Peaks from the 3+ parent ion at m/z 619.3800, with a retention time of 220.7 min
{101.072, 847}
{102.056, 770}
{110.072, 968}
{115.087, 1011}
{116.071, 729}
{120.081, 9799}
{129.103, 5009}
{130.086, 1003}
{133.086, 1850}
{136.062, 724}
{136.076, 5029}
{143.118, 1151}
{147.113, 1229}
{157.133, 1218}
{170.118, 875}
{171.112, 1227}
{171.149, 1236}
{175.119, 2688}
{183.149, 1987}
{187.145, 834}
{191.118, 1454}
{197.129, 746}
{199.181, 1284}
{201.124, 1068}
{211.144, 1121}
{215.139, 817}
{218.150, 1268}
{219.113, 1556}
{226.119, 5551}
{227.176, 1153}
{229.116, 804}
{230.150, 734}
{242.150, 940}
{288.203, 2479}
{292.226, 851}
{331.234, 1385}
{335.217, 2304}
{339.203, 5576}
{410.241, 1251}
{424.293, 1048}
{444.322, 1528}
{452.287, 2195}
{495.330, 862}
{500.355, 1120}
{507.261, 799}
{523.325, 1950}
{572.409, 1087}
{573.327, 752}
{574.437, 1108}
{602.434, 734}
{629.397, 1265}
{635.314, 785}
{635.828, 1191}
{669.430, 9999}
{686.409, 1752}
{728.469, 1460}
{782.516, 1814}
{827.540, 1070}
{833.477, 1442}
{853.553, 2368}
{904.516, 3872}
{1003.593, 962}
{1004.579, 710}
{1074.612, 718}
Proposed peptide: TKITELFAVALPQLLAK - firm, 99%
Mods: none | Formula: C88H150N20O23 | Measured neutral mass: 1855.118 Da
Identified fragments:
- immonium Q, 101.072
- immonium E, 102.056
- immonium F, 120.081
- y1-H2O+, 129.103
- y1-NH3+, 130.086
- y1+, 147.113
- y2-NH3+, 201.124
- y2+, 218.150
- b2+, 230.150
- internal AVA, 242.150
- y3+, 331.234
- y6++, 335.217
- internal LPQ, 339.203
- internal ALPQ, 410.241
- y4+, 444.322
- internal LPQL, 452.287
- internal PQLLA, 523.325
- b5+, 573.327
- y6+, 669.430
- b6+, 686.409
- y7+, 782.516
- b7+, 833.477
- y8+, 853.553
- b8+, 904.516
- b9+, 1003.593
- b10+, 1074.612

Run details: Species: Homo sapiens. Conditions of this sample: material: peripheral blood mononuclear cells; treatment: inflammatory stimulation plus dexamethasone; extract: nuclear proteins; method: Q Exactive LC-MS/MS. Digestion protease: trypsin. Fragmentation method: HCD.